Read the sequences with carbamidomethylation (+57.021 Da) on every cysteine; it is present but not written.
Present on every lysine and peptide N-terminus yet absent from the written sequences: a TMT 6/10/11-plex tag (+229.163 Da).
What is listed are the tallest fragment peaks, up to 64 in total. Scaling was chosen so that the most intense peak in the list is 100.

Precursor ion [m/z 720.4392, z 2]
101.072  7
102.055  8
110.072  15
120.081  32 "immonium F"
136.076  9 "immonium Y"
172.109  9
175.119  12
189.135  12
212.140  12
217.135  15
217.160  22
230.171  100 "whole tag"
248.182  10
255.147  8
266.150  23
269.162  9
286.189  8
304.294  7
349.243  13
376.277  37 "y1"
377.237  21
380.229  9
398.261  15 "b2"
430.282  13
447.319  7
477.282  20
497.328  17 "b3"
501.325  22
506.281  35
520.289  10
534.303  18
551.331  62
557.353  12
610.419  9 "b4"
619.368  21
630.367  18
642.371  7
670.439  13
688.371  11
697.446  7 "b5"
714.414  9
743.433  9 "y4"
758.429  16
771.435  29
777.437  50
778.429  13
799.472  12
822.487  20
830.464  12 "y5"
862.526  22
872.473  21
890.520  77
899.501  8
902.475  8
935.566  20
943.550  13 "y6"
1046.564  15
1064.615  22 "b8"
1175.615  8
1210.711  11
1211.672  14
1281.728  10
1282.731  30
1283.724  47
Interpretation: PAVLSGYFK - medium, 70%
Precursor neutral mass: 1438.864 Da

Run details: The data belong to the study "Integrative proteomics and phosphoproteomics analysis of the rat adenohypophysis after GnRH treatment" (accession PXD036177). Species sampled: Rattus norvegicus. Experimental condition: material: adenohypophysis; multiplexed conditions: negative control and GnRH (gonadorelin) treated. The protease here was trypsin. MS/MS on Q Exactive HF, fragmentation by HCD.